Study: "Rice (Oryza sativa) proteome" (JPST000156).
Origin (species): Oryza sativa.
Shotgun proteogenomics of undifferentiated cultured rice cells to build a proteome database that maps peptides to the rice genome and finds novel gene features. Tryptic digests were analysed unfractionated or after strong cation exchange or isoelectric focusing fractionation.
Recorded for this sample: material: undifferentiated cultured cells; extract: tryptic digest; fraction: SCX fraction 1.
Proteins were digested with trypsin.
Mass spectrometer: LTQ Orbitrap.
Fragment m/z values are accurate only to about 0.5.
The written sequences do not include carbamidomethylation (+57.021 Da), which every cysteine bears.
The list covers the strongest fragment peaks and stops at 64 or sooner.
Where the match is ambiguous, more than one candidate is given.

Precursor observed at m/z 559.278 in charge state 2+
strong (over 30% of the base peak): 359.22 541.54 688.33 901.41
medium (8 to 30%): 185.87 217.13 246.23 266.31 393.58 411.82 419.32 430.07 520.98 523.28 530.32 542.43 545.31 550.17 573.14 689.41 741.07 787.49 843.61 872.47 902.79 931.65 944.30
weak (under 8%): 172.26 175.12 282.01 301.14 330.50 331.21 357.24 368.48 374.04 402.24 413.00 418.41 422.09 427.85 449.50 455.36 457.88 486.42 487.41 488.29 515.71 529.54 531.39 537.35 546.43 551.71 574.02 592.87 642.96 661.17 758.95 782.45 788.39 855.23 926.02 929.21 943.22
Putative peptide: SENVDDVIAR
Assignment confidence: 0.99
Mods: none
Matched intensity: 49%
Backbone bonds with an ion: 7 of 9
Neutral mass: 1116.541 Da
Order taken from the database: S1-E2, D6-V7
Peak annotations:
ion	m/z
y(6)	688.33
y(8)	901.41
y(3)	359.22
y(5)	573.14
y(6) iso1	689.41
precursor-H2O²⁺	550.17
y(2)	246.23
b(4)	430.07
b(2)	217.13
b(5)	545.31
b(8)	872.47
y(7)	787.49
b(3)	331.21
a(4)	402.24
y(7) iso1	788.39
y(5) iso1	574.02
y(1)	175.12